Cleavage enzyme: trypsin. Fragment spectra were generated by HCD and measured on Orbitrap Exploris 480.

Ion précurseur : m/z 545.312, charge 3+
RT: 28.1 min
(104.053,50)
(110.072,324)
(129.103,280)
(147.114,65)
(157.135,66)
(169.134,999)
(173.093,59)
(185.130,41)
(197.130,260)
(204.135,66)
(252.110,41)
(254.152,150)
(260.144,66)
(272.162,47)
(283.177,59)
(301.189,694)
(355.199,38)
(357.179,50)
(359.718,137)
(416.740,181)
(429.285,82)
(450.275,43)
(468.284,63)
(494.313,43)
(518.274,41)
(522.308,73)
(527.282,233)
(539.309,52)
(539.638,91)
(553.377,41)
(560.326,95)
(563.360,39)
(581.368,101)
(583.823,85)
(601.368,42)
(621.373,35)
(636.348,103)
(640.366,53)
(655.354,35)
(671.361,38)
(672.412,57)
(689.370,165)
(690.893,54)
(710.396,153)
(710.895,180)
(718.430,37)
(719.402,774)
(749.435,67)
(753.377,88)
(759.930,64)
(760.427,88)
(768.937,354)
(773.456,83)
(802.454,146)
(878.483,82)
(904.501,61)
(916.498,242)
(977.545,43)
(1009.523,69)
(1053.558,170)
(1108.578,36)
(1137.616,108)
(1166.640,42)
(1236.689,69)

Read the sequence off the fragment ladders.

For precursor m/z 545.312 and charge 3+: neutral mass 1632.914 Da.

y ladder, read from the C-terminal end, beginning with water plus a proton (19.018):
y1 147.114: +128.096 = K
y2 204.135: +57.021 = G
y3 301.189: +97.054 = P
y4 429.285: +128.096 = K
y5 560.326: +131.041 = M
y6 689.370: +129.044 = E
y7 802.454: +113.084 = L/I
y8 916.498: +114.044 = N
y9 1053.558: +137.060 = H
y10 1166.640: +113.082 = L/I
The last y ion falls 467.28 short of MH+, which corresponds to a gap (residues unknown)

b ions: N-terminus first, starting mass one proton (1.007):
b2 197.130: +196.123 = possibly P + V
b3 254.152: +57.022 = G
b4 355.199: +101.047 = T
b5 468.284: +113.085 = L/I
b6 581.368: +113.084 = L/I
b7 718.430: +137.062 = H

Putting the steps together: <196.123>GTLLHNLEMKPGK. This is not a full sequence. I and L are not distinguished.

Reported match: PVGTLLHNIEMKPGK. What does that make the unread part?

196.123 Da is PV, whose residues add up to 196.121.
Whole peptide: calculated 1632.902 Da, measured 1632.914.

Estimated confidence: almost certain
What each peak is:
  147.114 y1
  204.135 y2
  301.189 y3
  429.285 y4
  560.326 y5
  689.370 y6
  802.454 y7
  916.498 y8
  1053.558 y9
  527.282 y9^2+
  1166.640 y10
  583.823 y10^2+
  640.366 y11^2+
  690.893 y12^2+
  719.402 y13^2+
  768.937 y14^2+
  197.130 b2
  254.152 b3
  355.199 b4
  468.284 b5
  581.368 b6
  718.430 b7
  359.718 b7^2+
  416.740 b8^2+
  129.103 y1-H2O
  283.177 y3-H2O
  671.361 y6-H2O
  518.274 y9-H2O^2+
  710.396 y13-H2O^2+
  710.895 y13-NH3^2+
  759.930 y14-H2O^2+
  760.427 y14-NH3^2+
  450.275 b5-H2O
  563.360 b6-H2O
  169.134 a2
  553.377 a6
  539.309 parent-H2O^3+
  539.638 parent-NH3^3+
  252.110 int(HN)
  260.144 int(MK)
  272.162 int(GTL)
  357.179 int(NIE)
  104.053 imm(M)
  110.072 imm(H)